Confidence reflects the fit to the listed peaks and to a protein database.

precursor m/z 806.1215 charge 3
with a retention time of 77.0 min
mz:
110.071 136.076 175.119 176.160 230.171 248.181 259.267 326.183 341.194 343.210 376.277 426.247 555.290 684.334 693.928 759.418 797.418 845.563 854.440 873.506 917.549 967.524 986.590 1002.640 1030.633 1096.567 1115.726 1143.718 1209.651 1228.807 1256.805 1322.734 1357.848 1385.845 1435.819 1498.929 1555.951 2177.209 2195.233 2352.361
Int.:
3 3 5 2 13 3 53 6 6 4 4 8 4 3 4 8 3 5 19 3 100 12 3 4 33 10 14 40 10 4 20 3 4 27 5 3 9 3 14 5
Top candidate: (tmt)-SK(tmt)QDLLLEIGLEEM(ox)PAR (confidence 0.99)
Molecular formula: C100[13C]8H184N24[15N]2O33S; Precursor mass error: -0.9 ppm; Explained intensity: 75%; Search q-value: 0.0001; Protein: Glycine--tRNA ligase beta subunit (glyS, P54381); Observed mass: 2415.343 Da; Order not fixed by the main ion series: S1-D4, L11-M14, P15-A16
Interpreted peaks: 175.119 y1, 230.171 intact tag, 326.183 y3-NH3, 343.210 y3, 426.247 y4-CH4SO, 555.290 y5-CH4SO, 684.334 y6-CH4SO, 797.418 y7-CH4SO, 854.440 y8-CH4SO, 917.549 b4, 967.524 y9-CH4SO, 1002.640 a5, 1030.633 b5, 1096.567 y10-CH4SO, 1115.726 a6, 1143.718 b6, 1209.651 y11-CH4SO, 1228.807 a7, 1256.805 b7, 1322.734 y12-CH4SO, 1357.848 a8, 1385.845 b8, 1435.819 y13-CH4SO, 1498.929 b9, 1555.951 b10

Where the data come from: Sampled organism(s): Bacillus subtilis PY79. Experimental condition: strain: PY79; material: mature spores; extract: high pH reversed-phase peptide fraction; fraction: 4. The protein sample was treated with trypsin for digestion. MS/MS acquired on Orbitrap Fusion.